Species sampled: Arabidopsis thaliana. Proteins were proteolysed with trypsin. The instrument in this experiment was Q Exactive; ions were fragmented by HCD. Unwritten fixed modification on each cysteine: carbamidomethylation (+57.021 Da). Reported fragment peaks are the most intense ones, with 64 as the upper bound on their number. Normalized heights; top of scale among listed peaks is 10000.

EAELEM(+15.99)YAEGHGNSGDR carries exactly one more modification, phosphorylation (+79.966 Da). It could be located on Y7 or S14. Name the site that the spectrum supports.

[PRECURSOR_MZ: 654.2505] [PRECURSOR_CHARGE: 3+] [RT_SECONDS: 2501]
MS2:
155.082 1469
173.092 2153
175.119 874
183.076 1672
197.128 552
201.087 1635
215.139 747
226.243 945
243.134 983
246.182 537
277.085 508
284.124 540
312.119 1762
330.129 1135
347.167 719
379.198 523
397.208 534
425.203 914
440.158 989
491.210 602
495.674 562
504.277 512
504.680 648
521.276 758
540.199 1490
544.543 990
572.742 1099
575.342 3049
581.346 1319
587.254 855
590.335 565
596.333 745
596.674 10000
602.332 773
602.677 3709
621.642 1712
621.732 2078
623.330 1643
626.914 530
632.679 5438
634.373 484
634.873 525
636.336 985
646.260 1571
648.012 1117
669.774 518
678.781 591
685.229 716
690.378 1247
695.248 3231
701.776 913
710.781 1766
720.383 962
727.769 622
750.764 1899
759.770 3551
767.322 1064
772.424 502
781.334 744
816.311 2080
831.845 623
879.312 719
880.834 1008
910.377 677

S14 carries the modification: EAELEM(+15.99)YAEGHGNS(+79.97)GDR. A fit to y8 2+ at 440.158, y10 2+ at 540.199 and y8 at 879.312 is obtained with S14 and not with Y7.

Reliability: secure
Assignments:
759.770  y13 2+
695.248  y12 2+
173.092  a2
816.311  y14 2+
621.732  y11 2+
750.764  y13-H2O 2+
710.781  y13-H3PO4 2+
312.119  b3-H2O
183.076  b2-H2O
201.087  b2
646.260  y12-H3PO4 2+
540.199  y10 2+
330.129  b3
572.742  y11-H3PO4 2+
767.322  y14-H3PO4 2+
880.834  y15 2+
544.543  y14 3+
440.158  y8 2+
243.134  internal EL
425.203  b4-H2O
175.119  y1
587.254  y6-H3PO4
215.139  internal EL-CO
781.334  y8-H3PO4
347.167  y3
879.312  y8
685.229  y6
910.377  y9-H3PO4
504.680  y9 2+
831.845  y15-H3PO4 2+
727.769  y13-CH4SO 2+
491.210  y10-H3PO4 2+
495.674  y9-H2O 2+
277.085  internal EM(+15.99)